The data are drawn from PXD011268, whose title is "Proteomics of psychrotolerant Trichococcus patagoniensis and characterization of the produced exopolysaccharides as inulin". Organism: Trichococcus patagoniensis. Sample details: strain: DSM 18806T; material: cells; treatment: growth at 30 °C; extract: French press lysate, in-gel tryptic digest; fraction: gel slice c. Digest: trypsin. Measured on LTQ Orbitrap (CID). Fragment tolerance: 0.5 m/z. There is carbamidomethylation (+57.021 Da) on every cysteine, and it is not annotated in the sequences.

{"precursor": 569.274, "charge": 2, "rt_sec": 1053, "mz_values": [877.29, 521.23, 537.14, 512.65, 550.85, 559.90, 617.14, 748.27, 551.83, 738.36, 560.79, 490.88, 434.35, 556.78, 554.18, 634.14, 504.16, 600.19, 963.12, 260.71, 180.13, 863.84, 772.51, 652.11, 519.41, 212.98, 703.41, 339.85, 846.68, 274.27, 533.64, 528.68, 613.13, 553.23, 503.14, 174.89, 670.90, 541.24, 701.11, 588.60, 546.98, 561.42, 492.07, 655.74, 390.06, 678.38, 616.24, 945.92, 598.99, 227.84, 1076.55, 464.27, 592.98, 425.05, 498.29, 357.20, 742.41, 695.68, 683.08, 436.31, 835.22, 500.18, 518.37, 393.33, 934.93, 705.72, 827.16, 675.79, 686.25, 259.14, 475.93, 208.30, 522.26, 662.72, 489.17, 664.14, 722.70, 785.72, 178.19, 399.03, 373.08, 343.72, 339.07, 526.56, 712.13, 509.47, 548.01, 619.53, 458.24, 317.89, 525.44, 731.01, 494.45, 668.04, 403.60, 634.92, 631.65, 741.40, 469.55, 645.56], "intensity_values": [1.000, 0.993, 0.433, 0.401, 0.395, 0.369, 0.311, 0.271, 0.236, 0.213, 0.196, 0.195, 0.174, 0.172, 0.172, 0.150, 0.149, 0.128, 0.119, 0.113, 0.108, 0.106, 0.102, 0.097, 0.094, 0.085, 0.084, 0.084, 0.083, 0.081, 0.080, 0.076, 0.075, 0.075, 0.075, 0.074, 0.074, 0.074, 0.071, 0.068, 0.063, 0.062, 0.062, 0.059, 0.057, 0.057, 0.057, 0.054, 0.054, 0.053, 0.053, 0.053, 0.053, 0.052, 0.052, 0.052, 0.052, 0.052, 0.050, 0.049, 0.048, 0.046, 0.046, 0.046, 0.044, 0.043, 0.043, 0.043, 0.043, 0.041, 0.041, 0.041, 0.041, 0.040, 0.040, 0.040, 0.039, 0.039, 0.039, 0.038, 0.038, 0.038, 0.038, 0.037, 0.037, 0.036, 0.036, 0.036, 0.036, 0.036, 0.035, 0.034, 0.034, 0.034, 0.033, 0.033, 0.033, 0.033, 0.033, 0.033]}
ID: IM[+15.9949]ENISCVR (99%)
Mods: oxidation on M2
Monoisotopic mass: 1136.5318 Da
Explained intensity: 43%
Cleavages seen: 8 of 8
Protein: Methylenetetrahydrofolate reductase (C8U37_12423, A0A2T5IBA6)
Observed mass: 1136.533 Da
Order not shown by the fragments: none
Peak assignments: 174.89 -> y1; 274.27 -> y2; 390.06 -> b3; 434.35 -> y3; 503.14 -> y4-H2O; 504.16 -> b4 or y4-NH3; 512.65 -> y8^2+; 521.23 -> y4; 522.26 -> y4 M+1; 559.90 -> precursor-H2O^2+; 600.19 -> b5-NH3; 616.24 -> y5-H2O; 617.14 -> b5; 634.14 -> y5; 686.25 -> b6-H2O; 748.27 -> y6; 877.29 -> y7; 963.12 -> b8